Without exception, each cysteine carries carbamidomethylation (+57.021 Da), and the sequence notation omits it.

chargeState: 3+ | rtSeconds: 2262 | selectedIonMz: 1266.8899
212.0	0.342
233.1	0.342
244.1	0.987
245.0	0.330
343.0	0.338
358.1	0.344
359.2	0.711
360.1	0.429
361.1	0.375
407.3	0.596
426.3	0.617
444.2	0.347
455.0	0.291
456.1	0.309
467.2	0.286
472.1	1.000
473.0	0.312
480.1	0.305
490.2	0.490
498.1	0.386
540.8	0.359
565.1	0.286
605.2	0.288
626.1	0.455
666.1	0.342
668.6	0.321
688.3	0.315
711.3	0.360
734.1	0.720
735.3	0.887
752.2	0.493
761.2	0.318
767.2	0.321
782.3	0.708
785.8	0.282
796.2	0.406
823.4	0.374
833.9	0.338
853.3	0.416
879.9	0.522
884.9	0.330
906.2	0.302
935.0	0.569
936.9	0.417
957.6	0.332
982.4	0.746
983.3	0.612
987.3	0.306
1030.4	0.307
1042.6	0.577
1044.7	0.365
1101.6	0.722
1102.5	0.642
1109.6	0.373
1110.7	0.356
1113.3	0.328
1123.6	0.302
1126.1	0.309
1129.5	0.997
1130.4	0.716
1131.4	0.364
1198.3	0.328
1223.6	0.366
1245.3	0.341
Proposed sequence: LPNFLSVVTHPFDPETYEDEIDEEETM[+15.9949]DEEGR (0.90)
Formula: C164H240N38O64S
Matched intensity: 12%
Cleavages seen: 7 of 31
Organism: Drosophila melanogaster
Order not shown by the fragments: L1-D19, E20-E24, E30-R32
Peak annotations: 361.1: y3, 490.2: y4, 605.2: y5, 752.2: y6, 853.3: y7, 982.4: y8, 1101.6: b19²⁺

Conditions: Species in the dataset: Drosophila melanogaster and Homo sapiens. Peptides were produced with trypsin as the protease. Measured on Orbitrap Fusion. Fragments were measured at unit resolution, so match them within 0.5 m/z.